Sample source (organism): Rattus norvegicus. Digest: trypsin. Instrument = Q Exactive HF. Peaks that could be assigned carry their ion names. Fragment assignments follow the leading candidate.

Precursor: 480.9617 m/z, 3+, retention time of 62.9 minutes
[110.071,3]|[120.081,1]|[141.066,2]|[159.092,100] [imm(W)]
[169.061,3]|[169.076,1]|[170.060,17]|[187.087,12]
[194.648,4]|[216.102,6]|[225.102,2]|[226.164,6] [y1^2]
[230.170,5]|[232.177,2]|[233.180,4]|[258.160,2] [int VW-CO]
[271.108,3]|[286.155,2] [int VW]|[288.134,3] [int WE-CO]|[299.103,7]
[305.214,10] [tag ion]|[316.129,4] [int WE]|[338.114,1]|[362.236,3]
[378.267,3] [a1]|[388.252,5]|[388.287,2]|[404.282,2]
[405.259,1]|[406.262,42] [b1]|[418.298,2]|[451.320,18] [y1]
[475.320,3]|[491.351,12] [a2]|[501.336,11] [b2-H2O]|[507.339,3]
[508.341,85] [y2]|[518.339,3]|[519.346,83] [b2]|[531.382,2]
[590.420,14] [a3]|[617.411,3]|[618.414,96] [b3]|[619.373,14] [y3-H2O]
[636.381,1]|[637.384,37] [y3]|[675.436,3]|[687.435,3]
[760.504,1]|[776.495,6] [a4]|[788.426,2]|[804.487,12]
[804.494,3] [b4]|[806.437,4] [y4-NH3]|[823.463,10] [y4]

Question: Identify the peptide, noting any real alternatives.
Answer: (tmtpro)-TIVWEGK(tmtpro)
Confidence in the match: high, 99%

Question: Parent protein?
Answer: GDP-mannose 4,6 dehydratase (Gmds, F7FFK9), residues 295 to 301.